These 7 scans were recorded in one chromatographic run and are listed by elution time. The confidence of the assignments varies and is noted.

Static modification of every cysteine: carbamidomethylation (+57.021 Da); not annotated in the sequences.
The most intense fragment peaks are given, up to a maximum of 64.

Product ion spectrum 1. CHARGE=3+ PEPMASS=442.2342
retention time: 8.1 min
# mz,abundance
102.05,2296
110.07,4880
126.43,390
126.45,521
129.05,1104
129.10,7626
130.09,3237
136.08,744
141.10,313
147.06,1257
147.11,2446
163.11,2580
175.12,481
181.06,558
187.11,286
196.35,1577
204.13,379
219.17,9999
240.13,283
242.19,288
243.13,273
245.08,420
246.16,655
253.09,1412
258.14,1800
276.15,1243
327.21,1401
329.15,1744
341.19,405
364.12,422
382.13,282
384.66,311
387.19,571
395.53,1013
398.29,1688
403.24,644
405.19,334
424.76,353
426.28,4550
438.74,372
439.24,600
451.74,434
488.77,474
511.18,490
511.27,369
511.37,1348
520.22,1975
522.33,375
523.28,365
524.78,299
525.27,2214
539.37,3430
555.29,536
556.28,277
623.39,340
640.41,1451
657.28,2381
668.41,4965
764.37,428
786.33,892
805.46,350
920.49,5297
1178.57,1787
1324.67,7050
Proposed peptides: no confident match

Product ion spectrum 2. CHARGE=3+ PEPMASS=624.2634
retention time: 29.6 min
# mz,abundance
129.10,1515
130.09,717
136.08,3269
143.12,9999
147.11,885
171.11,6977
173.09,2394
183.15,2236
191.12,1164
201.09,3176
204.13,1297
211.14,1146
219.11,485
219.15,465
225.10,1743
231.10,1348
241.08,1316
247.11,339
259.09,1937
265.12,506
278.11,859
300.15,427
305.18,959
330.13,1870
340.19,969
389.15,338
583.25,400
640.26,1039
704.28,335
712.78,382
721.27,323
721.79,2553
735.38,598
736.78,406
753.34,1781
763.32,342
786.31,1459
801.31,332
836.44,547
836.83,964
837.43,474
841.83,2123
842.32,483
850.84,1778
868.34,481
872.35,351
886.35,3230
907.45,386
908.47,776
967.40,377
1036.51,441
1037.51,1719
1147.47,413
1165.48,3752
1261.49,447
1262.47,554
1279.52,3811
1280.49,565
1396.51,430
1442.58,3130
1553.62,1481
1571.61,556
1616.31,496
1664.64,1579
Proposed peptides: no peptide assigned

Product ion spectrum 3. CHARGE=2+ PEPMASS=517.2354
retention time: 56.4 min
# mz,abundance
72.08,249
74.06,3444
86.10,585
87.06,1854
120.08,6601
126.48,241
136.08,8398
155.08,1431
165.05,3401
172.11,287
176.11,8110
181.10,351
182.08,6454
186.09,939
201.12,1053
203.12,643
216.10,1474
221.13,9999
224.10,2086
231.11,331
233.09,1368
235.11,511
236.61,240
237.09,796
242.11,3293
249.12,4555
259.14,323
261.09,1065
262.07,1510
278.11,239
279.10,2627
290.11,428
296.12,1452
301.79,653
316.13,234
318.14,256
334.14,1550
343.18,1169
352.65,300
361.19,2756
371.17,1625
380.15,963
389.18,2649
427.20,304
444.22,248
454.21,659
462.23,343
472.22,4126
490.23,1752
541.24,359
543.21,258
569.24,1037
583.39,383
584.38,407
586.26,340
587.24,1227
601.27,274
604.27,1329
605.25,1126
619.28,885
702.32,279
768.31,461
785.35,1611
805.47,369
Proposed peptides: unassigned

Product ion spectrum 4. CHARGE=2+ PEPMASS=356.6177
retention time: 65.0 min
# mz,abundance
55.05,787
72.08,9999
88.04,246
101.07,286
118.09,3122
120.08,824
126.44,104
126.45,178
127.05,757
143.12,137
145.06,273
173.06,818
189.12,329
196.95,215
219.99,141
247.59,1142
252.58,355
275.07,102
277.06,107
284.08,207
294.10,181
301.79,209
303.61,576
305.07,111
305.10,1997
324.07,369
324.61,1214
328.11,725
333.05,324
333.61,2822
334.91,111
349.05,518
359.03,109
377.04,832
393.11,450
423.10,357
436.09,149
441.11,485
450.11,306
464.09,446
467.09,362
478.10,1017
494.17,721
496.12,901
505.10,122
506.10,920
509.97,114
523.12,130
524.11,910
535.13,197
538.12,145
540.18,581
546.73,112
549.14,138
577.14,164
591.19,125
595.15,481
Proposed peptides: unidentified

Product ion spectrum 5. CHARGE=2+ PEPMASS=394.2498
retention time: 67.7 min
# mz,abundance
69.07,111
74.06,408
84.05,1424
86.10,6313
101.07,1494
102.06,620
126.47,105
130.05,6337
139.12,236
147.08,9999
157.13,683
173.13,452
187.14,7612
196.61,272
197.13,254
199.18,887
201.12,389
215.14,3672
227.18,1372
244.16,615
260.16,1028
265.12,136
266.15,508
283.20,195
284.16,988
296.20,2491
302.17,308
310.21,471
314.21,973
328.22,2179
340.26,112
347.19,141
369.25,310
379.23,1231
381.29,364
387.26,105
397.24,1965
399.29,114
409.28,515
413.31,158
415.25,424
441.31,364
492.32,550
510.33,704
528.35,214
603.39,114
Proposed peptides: unassigned

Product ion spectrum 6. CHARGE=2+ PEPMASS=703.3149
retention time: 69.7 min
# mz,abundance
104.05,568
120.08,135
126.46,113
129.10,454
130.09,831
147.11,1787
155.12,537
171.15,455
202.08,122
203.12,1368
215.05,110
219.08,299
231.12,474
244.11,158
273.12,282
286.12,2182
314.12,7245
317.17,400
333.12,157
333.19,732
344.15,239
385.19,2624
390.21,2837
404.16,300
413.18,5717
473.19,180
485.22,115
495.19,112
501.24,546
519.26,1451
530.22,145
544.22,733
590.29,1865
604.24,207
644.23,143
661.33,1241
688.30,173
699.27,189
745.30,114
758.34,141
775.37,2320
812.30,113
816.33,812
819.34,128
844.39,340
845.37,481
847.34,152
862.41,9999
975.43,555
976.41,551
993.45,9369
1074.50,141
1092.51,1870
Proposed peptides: none found

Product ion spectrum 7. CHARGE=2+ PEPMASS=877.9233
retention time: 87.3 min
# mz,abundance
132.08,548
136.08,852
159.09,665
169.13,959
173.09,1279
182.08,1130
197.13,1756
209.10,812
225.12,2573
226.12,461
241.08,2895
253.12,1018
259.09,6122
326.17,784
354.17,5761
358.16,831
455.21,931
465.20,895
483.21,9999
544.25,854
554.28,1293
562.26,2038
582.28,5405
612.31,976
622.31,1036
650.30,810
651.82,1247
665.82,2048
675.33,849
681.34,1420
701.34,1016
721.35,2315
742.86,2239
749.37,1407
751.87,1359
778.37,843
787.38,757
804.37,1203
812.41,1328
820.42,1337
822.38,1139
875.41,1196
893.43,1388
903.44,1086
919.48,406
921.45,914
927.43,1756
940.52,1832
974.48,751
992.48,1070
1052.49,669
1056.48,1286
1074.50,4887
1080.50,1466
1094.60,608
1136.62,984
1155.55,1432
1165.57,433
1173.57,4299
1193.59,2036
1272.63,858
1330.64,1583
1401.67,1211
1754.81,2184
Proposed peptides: unidentified

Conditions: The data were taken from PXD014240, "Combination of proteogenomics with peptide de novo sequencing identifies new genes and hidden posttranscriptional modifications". The biological material was derived from Sordaria macrospora. Sample details: strain: R19027 (wild type); genotype: wild type; genome: PRJNA391581; material: mycelium; time: 7 days; medium: BMM liquid medium; method: trypsin digestion, pH 8. The proteins were cleaved with trypsin.